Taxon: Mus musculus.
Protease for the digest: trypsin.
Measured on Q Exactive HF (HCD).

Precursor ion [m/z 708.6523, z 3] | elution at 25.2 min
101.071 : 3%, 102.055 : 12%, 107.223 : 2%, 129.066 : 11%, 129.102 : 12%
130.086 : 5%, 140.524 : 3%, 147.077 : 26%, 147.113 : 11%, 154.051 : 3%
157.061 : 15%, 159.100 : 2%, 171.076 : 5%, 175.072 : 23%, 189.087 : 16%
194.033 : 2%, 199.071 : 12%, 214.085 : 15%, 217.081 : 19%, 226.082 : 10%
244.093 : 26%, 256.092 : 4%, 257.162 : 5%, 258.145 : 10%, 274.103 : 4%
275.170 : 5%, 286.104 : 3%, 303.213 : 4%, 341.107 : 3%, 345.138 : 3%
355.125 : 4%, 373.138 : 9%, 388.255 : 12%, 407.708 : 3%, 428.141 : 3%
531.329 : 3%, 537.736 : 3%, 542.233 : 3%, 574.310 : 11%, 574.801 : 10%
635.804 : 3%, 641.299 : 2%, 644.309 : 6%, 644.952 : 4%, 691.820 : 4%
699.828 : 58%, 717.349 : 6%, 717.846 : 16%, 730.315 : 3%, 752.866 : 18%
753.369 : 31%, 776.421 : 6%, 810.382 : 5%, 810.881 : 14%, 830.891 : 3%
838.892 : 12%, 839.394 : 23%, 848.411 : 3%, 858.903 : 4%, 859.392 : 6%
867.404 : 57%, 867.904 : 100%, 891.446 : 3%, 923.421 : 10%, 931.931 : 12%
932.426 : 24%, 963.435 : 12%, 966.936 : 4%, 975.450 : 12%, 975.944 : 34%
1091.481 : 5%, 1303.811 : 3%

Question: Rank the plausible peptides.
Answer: SSSEGGDAGNDTRNTTADLQK (confidence 0.99)

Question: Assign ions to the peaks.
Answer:
y1: 147.113
y2: 275.170
y3: 388.255
y5: 574.310
y7: 776.421
y13 2+: 717.349
y14 2+: 752.866
y15 2+: 810.382
y16 2+: 838.892
y17 2+: 867.404
y18 2+: 931.931
y19 2+: 975.450
b2: 175.072
y1-H2O: 129.102
y1-NH3: 130.086
y2-H2O: 257.162
y2-NH3: 258.145
y17-NH3 2+: 858.903
y18-NH3 2+: 923.421
y19-NH3 2+: 966.936
b2-H2O: 157.061
b3-H2O: 244.093
b4-H2O: 373.138
a2: 147.077
SEG-H2O internal: 256.092
SEG internal: 274.103
immonium Q: 101.071
immonium E: 102.055
y14 2+ isotope: 753.369
y16 2+ isotope: 839.394
y17 2+ isotope: 867.904
y18 2+ isotope: 932.426

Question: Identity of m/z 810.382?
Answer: m/z 810.382 represents y15 2+, namely the last 15 residues (DAGNDTRNTTADLQK), charge 2+.

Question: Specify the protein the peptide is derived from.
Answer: Hepatoma-derived growth factor-related protein 3 (Hdgfl3, Q9JMG7), residues 177 to 197.

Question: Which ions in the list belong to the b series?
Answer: b2.

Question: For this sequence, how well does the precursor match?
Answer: The error is -0.6 ppm, given a calculated m/z of 708.6527.